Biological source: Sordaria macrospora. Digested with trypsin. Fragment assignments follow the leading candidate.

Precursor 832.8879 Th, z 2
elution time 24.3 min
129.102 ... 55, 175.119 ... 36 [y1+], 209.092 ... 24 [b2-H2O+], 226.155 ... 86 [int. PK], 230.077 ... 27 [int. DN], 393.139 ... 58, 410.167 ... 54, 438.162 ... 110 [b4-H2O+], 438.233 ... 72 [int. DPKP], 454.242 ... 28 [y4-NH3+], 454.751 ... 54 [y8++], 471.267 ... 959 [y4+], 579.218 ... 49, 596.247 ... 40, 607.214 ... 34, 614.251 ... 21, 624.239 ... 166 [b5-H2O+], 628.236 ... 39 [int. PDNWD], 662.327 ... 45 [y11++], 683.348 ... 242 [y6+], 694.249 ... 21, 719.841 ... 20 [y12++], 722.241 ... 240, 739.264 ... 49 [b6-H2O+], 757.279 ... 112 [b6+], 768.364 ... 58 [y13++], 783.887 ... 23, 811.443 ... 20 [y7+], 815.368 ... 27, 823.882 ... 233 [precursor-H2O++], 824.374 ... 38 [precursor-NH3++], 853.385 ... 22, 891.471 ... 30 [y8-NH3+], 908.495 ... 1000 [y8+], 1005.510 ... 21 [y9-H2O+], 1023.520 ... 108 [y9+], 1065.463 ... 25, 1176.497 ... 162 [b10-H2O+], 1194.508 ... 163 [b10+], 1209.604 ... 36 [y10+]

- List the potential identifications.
  1. EPDNWDPKPDPQAR (high, 99%)

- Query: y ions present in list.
  y1, y4, y6, y7, y8, y9, y10, y11, y12 and y13.

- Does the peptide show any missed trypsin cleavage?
  Zero missed sites.